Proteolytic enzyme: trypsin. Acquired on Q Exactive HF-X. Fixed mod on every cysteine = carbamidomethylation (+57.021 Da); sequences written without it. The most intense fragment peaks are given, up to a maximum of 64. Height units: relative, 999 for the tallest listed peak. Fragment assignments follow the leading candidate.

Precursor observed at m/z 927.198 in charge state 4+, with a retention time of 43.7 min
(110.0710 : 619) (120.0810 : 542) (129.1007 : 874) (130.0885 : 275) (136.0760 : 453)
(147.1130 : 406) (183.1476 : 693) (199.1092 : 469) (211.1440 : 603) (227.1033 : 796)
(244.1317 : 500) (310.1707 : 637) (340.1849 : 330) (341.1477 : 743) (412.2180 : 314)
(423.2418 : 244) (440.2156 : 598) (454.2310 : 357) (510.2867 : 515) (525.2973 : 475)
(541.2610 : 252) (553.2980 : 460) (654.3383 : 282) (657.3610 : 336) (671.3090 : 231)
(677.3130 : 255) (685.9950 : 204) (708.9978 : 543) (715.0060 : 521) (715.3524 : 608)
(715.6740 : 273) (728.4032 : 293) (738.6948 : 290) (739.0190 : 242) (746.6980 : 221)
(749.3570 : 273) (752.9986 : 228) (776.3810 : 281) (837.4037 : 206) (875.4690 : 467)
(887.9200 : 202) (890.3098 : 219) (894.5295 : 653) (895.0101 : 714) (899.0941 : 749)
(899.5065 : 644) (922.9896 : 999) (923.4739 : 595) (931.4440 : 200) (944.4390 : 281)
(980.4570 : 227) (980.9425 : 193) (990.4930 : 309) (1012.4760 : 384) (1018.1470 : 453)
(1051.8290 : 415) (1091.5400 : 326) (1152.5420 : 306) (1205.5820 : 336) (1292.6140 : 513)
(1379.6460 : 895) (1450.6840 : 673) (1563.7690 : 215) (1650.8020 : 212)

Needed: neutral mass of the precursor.
Taking the proton mass 1.00728 off the m/z and then multiplying by 4 gives 3704.763 Da.

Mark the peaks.
147.1130  y1 +K
510.2867  y4 +SLY
657.3610  y5 +F
728.4032  y6 +A
875.4690  y7 +F
990.4930  y8 +D
1091.5400  y9 +T
1205.5820  y10 +N
1292.6140  y11 +S
1379.6460  y12 +S
1450.6840  y13 +A
1563.7690  y14 +L
1650.8020  y15 +S
980.4570  y18 2+ +DGH
1152.5420  y22 2+
1018.1470  y28 3+
1051.8290  y29 3+ +T
211.1440  b2 +LP
340.1849  b3 +E
454.2310  b4 +N
553.2980  b5 +V
931.4440  b17 2+
685.9950  b19 3+ +GH
715.0060  b20 3+ +S
776.3810  b22 3+ +LA
944.4390  b27 3+
129.1007  y1-H2O
130.0885  y1-NH3
183.1476  a2
199.1092  int TP
227.1033  int PE
341.1477  int PEN
412.2180  int NVTP
440.2156  int PENV
541.2610  int PENVT
749.3570  int PEEQHK
110.0710  immonium H
120.0810  immonium F
136.0760  immonium Y

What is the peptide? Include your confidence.
LPENVTPEEQHKGTSVDGHSLASSNTDFAFSLYK
Posterior probability: 99%

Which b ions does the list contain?
b2, b3, b4, b5, b17, b19, b20, b22 and b27.

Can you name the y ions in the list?
y1, y4, y5, y6, y7, y8, y9, y10, y11, y12, y13, y14, y15, y18, y22, y28 and y29.